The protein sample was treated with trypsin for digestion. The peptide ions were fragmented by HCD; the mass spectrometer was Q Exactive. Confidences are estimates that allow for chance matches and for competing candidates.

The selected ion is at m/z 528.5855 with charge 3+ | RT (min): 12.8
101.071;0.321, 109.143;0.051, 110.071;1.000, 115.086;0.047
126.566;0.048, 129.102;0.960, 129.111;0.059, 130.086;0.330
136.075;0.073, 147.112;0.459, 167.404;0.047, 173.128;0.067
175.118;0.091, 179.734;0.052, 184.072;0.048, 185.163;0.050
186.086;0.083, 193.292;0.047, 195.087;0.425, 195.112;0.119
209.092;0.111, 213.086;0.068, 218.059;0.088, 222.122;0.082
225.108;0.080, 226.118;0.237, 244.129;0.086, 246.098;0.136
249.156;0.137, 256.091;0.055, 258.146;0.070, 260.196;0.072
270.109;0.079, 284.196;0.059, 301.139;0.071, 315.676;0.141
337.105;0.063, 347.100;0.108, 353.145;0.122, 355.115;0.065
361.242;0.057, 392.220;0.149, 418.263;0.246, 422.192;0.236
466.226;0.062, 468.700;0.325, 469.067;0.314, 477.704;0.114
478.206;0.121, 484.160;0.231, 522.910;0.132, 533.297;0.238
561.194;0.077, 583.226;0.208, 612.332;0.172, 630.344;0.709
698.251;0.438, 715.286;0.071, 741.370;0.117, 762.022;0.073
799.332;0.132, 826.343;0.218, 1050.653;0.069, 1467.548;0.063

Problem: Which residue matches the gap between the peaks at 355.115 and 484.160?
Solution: Measured gap 129.045 versus residue mass 129.043: a match to glutamate (E).

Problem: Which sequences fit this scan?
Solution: HGC[Carbamidomethyl]EVDKQPDGTLK - secure, 99%

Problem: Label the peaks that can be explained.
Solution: {"imm. H": 110.071, "y1-H2O": 129.102, "y6": 630.344, "y1": 147.112, "b6": 698.251, "b2": 195.087, "y1-NH3": 130.086, "b8-H2O^2": 468.700, "imm. Q": 101.071, "y4": 418.263, "y5": 533.297, "int. QP": 226.118, "b4": 484.160, "b7": 826.343, "b5": 583.226, "y6-H2O": 612.332, "y6^2": 315.676, "prec-NH3^3": 522.910, "b8^2 iso1": 478.206, "y7-NH3": 741.370, "b8^2": 477.704, "int. GC[Carbamidomethyl]E": 347.100, "int. GC[Carbamidomethyl]": 218.059, "int. DK": 244.129, "int. PDG": 270.109, "y2": 260.196, "y5-H2O^2": 258.146, "int. PD": 213.086, "b3": 355.115, "b3-H2O": 337.105, "y3": 361.242}

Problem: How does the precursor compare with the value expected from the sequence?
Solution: With a calculated m/z of 528.5876, the error comes to -4.0 ppm.

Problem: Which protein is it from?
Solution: H-2 class I histocompatibility antigen, Q10 alpha chain isoform X1 (LOC106569936, A0ABM3CVN0), residues 121 to 134; number of other genes with the same peptide: 2.